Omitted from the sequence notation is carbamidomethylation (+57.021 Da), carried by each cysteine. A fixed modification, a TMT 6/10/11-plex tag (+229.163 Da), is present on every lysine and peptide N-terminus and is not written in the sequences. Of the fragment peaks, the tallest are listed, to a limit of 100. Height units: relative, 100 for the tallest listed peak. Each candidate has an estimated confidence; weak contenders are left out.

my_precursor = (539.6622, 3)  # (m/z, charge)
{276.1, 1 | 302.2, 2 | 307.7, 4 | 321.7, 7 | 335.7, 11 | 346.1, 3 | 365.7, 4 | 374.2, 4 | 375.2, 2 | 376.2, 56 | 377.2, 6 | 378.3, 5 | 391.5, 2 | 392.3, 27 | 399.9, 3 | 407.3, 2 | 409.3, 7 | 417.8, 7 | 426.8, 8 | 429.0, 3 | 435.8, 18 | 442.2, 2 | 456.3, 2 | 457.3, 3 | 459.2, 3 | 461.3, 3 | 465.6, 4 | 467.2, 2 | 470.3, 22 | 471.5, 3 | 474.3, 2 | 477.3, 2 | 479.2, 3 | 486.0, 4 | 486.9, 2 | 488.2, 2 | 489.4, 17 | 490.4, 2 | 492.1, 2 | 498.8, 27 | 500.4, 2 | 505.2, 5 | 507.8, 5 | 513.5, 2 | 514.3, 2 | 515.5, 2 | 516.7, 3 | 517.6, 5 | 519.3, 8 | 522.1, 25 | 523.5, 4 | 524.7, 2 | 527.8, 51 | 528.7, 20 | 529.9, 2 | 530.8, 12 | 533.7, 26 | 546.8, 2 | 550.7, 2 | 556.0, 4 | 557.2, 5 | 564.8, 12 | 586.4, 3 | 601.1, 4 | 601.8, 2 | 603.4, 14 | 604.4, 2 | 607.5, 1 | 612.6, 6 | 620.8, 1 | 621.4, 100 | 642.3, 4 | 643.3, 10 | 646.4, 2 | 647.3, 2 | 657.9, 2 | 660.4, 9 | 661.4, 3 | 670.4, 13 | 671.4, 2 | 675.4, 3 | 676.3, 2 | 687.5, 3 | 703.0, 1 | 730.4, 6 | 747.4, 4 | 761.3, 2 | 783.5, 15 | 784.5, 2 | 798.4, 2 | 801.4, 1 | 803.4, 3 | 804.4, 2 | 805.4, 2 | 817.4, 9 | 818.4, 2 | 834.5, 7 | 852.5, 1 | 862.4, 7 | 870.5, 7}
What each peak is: 335.7 = b4^2+, 374.2 = y5^2+, 376.2 = y1, 377.2 = y1 M+1, 392.3 = b5^2+, 435.8 = b6^2+, 470.3 = b7-H2O^2+, 489.4 = y2, 490.4 = y2 M+1, 498.8 = b8-H2O^2+, 530.8 = y8^2+, 533.7 = p-H2O^3+, 557.2 = b3, 564.8 = b9^2+, 603.4 = y3, 604.4 = y3 M+1, 621.4 = b10^2+, 643.3 = y4-NH3, 660.4 = y4, 661.4 = y4 M+1, 670.4 = b4, 671.4 = b4 M+1, 747.4 = y5, 783.5 = b5, 784.5 = b5 M+1, 817.4 = y6-NH3, 818.4 = y6-NH3 M+1, 834.5 = y6, 870.5 = b6
Proposed peptide: AQQLLSSGNLK
Estimated probability: 0.99
Could also be: none in contention
Modifications: only the fixed ones; Elemental formula: C65[13C]8H127N17[15N]2O21; Monoisotopic mass: 1615.9663 Da; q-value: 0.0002; Protein match: Lysine-specific demethylase 5B (KDM5B, Q9UGL1); Position in protein: 1266-1276; Organism: Homo sapiens; Neutral mass: 1615.965 Da; Residues the ladder does not order: A1-Q3

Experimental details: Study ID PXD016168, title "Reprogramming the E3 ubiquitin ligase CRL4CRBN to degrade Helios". Sample: Homo sapiens. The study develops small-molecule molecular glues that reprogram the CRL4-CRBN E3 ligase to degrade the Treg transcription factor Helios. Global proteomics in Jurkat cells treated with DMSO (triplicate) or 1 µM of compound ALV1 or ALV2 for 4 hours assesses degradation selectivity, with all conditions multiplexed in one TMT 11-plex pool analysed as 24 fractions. Conditions of this sample: run type: fraction series; strain: Jurkat; material: cells; health: T-cell acute lymphoblastic leukemia cell line; time: 4 hours; tmt channels: vehicle (DMSO) x3, ALV1 1 µM, ALV2 1 µM; fraction: 1. Cleavage enzyme: trypsin. Fragmentation by CID; spectra measured on Orbitrap Fusion Lumos. Fragment masses are of low resolution, good to about 0.5 m/z.